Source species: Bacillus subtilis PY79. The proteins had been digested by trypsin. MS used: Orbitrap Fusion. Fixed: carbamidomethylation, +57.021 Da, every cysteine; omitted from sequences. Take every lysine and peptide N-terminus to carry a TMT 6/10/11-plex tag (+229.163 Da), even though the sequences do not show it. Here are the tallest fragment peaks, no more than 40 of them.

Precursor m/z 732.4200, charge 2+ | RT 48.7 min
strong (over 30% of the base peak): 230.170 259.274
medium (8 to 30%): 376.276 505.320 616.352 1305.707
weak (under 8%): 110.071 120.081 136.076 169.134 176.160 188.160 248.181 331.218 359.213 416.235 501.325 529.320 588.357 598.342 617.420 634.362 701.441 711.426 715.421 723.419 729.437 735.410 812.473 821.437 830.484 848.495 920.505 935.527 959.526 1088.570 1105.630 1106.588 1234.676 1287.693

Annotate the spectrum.
- y(1) +K, 376.28
- y(2) +E, 505.32
- y(3) +E, 634.36
- y(4) +T, 735.41
- y(5) +L, 848.50
- y(6) +S, 935.53
- y(8) +GL, 1105.63
- b(1) +E, 359.21
- b(2) +G, 416.24
- b(3) +L, 529.32
- b(4) +S, 616.35
- b(5) +L, 729.44
- b(6) +T, 830.48
- b(7) +E, 959.53
- b(8) +E, 1088.57
- b(4)-H2O, 598.34
- b(5)-H2O, 711.43
- b(6)-H2O, 812.47
- a(1), 331.22
- a(3), 501.33
- a(4), 588.36
- a(5), 701.44
- precursor-H2O++, 723.42
- whole tag, 230.17

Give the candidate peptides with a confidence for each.
EGLSLTEEK
Confidence: almost certain, 99%
Runners-up: none